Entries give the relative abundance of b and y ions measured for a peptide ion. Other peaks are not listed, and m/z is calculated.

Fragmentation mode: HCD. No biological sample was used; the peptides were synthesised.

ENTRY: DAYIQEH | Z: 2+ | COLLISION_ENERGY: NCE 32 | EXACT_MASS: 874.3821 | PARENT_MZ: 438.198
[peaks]
* <156.077, 100.0> "y(1)"
* <187.071, 32.0> "b(2)"
* <285.119, 55.0> "y(2)"
* <345.166, 10.0> "y(5) 2+"
* <350.135, 12.0> "b(3)"
* <413.178, 38.0> "y(3)"
* <526.262, 71.0> "y(4)"
* <689.325, 38.0> "y(5)"
//

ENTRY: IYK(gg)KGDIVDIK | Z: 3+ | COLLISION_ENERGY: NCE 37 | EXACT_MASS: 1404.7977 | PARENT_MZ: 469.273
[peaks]
* <147.113, 86.0> "y(1)"
* <260.197, 100.0> "y(2)"
* <277.155, 4.0> "b(2)"
* <375.224, 18.0> "y(3)"
* <444.263, 5.0> "y(8) 2+"
* <474.292, 12.0> "y(4)"
* <519.293, 5.0> "b(3)"
* <565.332, 9.0> "y(9) 2+"
* <587.376, 10.0> "y(5)"
* <646.864, 5.0> "y(10) 2+"
* <702.403, 3.0> "y(6)"
* <759.425, 27.0> "y(7)"
* <819.436, 14.0> "b(6)"
* <887.520, 36.0> "y(8)"
* <932.520, 2.0> "b(7)"
//

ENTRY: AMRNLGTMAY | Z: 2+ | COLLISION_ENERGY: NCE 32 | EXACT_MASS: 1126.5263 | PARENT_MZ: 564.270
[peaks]
* <182.081, 100.0> "y(1)"
* <203.085, 8.0> "b(2)"
* <253.118, 39.0> "y(2)"
* <359.186, 5.0> "b(3)"
* <372.695, 6.0> "b(7) 2+"
* <384.159, 2.0> "y(3)"
* <438.215, 2.0> "b(8) 2+"
* <473.229, 6.0> "b(4)"
* <586.313, 9.0> "b(5)"
* <643.334, 15.0> "b(6)"
* <744.382, 80.0> "b(7)"
* <875.423, 62.0> "b(8)"
* <925.456, 4.0> "y(8)"
* <946.460, 38.0> "b(9)"
//

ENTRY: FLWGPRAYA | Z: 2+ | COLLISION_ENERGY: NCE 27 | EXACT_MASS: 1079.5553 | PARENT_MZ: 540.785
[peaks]
* <253.118, 1.0> "y(2)"
* <261.160, 22.0> "b(2)"
* <410.709, 27.0> "y(7) 2+"
* <447.239, 2.0> "b(3)"
* <467.251, 3.0> "y(8) 2+"
* <504.261, 5.0> "b(4)"
* <577.309, 14.0> "y(5)"
* <634.331, 45.0> "y(6)"
* <820.410, 100.0> "y(7)"
* <828.452, 2.0> "b(7)"
* <933.494, 5.0> "y(8)"
//

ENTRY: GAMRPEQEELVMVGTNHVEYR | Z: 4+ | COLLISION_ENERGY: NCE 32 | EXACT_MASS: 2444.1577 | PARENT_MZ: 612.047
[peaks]
* <129.066, 10.0> "b(2)"
* <175.119, 9.0> "y(1)"
* <321.655, 2.0> "b(6) 2+"
* <338.182, 36.0> "y(2)"
* <352.180, 9.0> "y(5) 2+"
* <385.684, 12.0> "b(7) 2+"
* <402.529, 2.0> "y(10) 3+"
* <409.201, 8.0> "y(6) 2+"
* <416.207, 18.0> "b(4)"
* <450.206, 24.0> "b(8) 2+"
* <459.725, 10.0> "y(7) 2+"
* <467.225, 18.0> "y(3)"
* <473.247, 2.0> "y(12) 3+"
* <488.236, 76.0> "y(8) 2+"
* <513.260, 1.0> "b(5)"
* <514.727, 32.0> "b(9) 2+"
* <516.261, 1.0> "y(13) 3+"
* <537.770, 79.0> "y(9) 2+"
* <566.293, 20.0> "y(4)"
* <571.269, 20.0> "b(10) 2+"
* <603.290, 100.0> "y(10) 2+"
* <620.803, 5.0> "b(11) 2+"
* <642.303, 28.0> "b(6)"
* <652.824, 47.0> "y(11) 2+"
* <677.326, 2.0> "y(17) 3+"
* <686.323, 2.0> "b(12) 2+"
* <703.352, 17.0> "y(5)"
* <709.366, 17.0> "y(12) 2+"
* <729.360, 1.0> "y(18) 3+"
* <770.361, 24.0> "b(7)"
* <773.040, 7.0> "y(19) 3+"
* <773.888, 7.0> "y(13) 2+"
* <817.395, 17.0> "y(6)"
* <838.409, 3.0> "y(14) 2+"
* <899.404, 28.0> "b(8)"
* <918.443, 9.0> "y(7)"
* <975.464, 66.0> "y(8)"
* <1028.447, 57.0> "b(9)"
* <1074.533, 25.0> "y(9)"
* <1141.531, 24.0> "b(10)"
* <1205.573, 12.0> "y(10)"
* <1240.599, 6.0> "b(11)"
* <1304.642, 1.0> "y(11)"
* <1371.640, 1.0> "b(12)"
//

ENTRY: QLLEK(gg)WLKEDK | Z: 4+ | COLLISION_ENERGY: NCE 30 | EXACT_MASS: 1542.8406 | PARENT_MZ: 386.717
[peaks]
* <147.113, 72.0> "y(1)"
* <242.150, 8.0> "b(2)"
* <260.142, 12.0> "y(4) 2+"
* <262.140, 81.0> "y(2)"
* <316.684, 30.0> "y(5) 2+"
* <363.711, 25.0> "b(5) 2+"
* <391.182, 55.0> "y(3)"
* <409.724, 61.0> "y(6) 2+"
* <434.907, 7.0> "y(9) 3+"
* <484.277, 8.0> "b(4)"
* <519.277, 100.0> "y(4)"
* <530.793, 23.0> "y(7) 2+"
* <595.314, 43.0> "y(8) 2+"
* <632.361, 73.0> "y(5)"
* <651.856, 7.0> "y(9) 2+"
* <818.441, 57.0> "y(6)"
//

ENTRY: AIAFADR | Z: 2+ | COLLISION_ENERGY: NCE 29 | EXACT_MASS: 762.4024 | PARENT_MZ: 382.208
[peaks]
* <175.119, 18.0> "y(1)"
* <185.128, 20.0> "b(2)"
* <256.166, 3.0> "b(3)"
* <290.146, 4.0> "y(2)"
* <361.183, 12.0> "y(3)"
* <508.251, 24.0> "y(4)"
* <579.289, 100.0> "y(5)"
//

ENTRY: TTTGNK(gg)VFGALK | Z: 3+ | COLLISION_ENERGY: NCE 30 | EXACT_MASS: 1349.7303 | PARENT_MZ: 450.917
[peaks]
* <147.113, 21.0> "y(1)"
* <203.103, 31.0> "b(2)"
* <260.197, 16.0> "y(2)"
* <268.166, 4.0> "y(5) 2+"
* <331.234, 6.0> "y(3)"
* <388.255, 36.0> "y(4)"
* <438.769, 6.0> "y(7) 2+"
* <475.215, 3.0> "b(5)"
* <495.790, 9.0> "y(8) 2+"
* <524.301, 8.0> "y(9) 2+"
* <535.324, 100.0> "y(5)"
* <574.825, 21.0> "y(10) 2+"
* <625.349, 6.0> "y(11) 2+"
* <634.392, 32.0> "y(6)"
* <717.353, 8.0> "b(6)"
* <876.530, 5.0> "y(7)"
* <990.573, 3.0> "y(8)"
* <1047.595, 3.0> "y(9)"
//

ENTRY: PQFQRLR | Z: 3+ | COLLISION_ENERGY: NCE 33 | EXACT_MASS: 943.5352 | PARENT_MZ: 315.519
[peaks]
* <175.119, 100.0> "y(1)"
* <222.656, 7.0> "y(3) 2+"
* <226.119, 19.0> "b(2)"
* <286.685, 8.0> "y(4) 2+"
* <288.203, 47.0> "y(2)"
* <360.219, 52.0> "y(5) 2+"
* <385.719, 5.0> "b(6) 2+"
* <424.248, 65.0> "y(6) 2+"
* <444.304, 3.0> "y(3)"
* <572.363, 8.0> "y(4)"
* <719.431, 4.0> "y(5)"
//

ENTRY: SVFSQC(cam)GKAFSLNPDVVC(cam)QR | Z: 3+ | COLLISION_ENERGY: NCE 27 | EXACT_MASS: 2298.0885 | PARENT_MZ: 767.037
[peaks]
* <175.119, 2.5> "y(1)"
* <187.108, 12.5> "b(2)"
* <334.176, 3.8> "b(3)"
* <421.208, 2.5> "b(4)"
* <437.216, 50.0> "y(7) 2+"
* <463.208, 15.0> "y(3)"
* <483.229, 1.2> "b(9) 2+"
* <494.237, 7.5> "y(8) 2+"
* <556.763, 2.5> "b(10) 2+"
* <562.277, 17.5> "y(4)"
* <661.345, 16.2> "y(5)"
* <709.297, 2.5> "b(6)"
* <767.396, 81.2> "y(13) 2+"
* <776.372, 11.2> "y(6)"
* <795.906, 2.5> "y(14) 2+"
* <873.425, 100.0> "y(7)"
* <875.922, 7.5> "y(15) 2+"
* <939.951, 3.8> "y(16) 2+"
* <965.451, 6.2> "b(9)"
* <983.467, 17.5> "y(17) 2+"
* <987.468, 23.8> "y(8)"
* <1057.001, 17.5> "y(18) 2+"
* <1100.552, 2.5> "y(9)"
* <1112.519, 7.5> "b(10)"
* <1187.584, 3.8> "y(10)"
* <1199.551, 8.8> "b(11)"
* <1312.635, 6.2> "b(12)"
* <1426.678, 7.5> "b(13)"
//